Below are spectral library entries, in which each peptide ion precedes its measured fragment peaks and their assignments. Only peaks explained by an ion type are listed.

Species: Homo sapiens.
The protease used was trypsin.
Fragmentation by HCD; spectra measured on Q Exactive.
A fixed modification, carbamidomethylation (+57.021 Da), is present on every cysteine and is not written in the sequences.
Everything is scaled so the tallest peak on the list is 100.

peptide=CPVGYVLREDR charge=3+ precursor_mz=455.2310
```text
102.055 = 2 = imm(E)
112.087 = 4 = imm(R-NH3)
133.043 = 27 = a1
136.075 = 8 = imm(Y)
169.133 = 18 = internal-PV-CO
175.119 = 29 = y1
193.097 = 4 = internal-GY-CO
197.128 = 5 = internal-PV
221.092 = 4 = internal-GY
230.096 = 5 = a2
240.080 = 4 = b2-H2O
258.091 = 3 = b2
290.145 = 17 = y2
320.161 = 4 = internal-VGY
344.690 = 2 = y5 2+
357.158 = 11 = b3
394.224 = 5 = y6 2+
401.887 = 11 = y10 3+
419.188 = 3 = y3
449.227 = 23 = precursor-H2O 3+
475.755 = 10 = y7 2+
504.266 = 100 = y8 2+
545.291 = 2 = y9-NH3 2+
553.800 = 92 = y9 2+
558.261 = 4 = y4-NH3
593.320 = 3 = y10-H2O 2+
593.816 = 4 = y10-NH3 2+
602.326 = 52 = y10 2+
671.345 = 10 = y5-NH3
770.413 = 7 = y6-NH3
990.498 = 8 = y8-NH3
1089.565 = 2 = y9-NH3
```
Estimated confidence: 99%

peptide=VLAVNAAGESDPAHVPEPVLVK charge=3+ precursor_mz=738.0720
```text
102.055 = 12 = imm(E)
110.072 = 25 = imm(H)
129.102 = 49 = y1-H2O
130.086 = 17 = y1-NH3
143.118 = 42 = internal-AV-CO
147.113 = 32 = y1
158.092 = 10 = internal-NA-CO
171.113 = 19 = internal-AV
185.128 = 8 = internal-LA
185.165 = 89 = a2
186.087 = 14 = internal-NA
197.128 = 9 = internal-VP
199.108 = 7 = internal-PE-CO
213.160 = 100 = b2
214.118 = 8 = internal-VN
227.103 = 19 = internal-PE
246.181 = 21 = y2
257.124 = 12 = internal-NAA
284.197 = 77 = b3
285.156 = 22 = internal-AVN
306.156 = 6 = internal-PAH
310.212 = 9 = internal-PVL
356.193 = 14 = internal-AVNA
359.265 = 17 = y3
405.225 = 7 = internal-PAHV
555.386 = 30 = y5
593.352 = 17 = y11 2+
635.376 = 9 = internal-PEPVLV
694.381 = 7 = y13 2+
781.481 = 89 = y7
787.414 = 35 = y15 2+
822.932 = 40 = y16 2+
858.451 = 20 = y17 2+
880.549 = 23 = y8
906.962 = 7 = y18-NH3 2+
915.472 = 36 = y18 2+
965.007 = 12 = y19 2+
1000.527 = 20 = y20 2+
1017.610 = 11 = y9
1185.698 = 37 = y11
1387.757 = 8 = y13
1573.824 = 7 = y15
```
Estimated confidence: 99%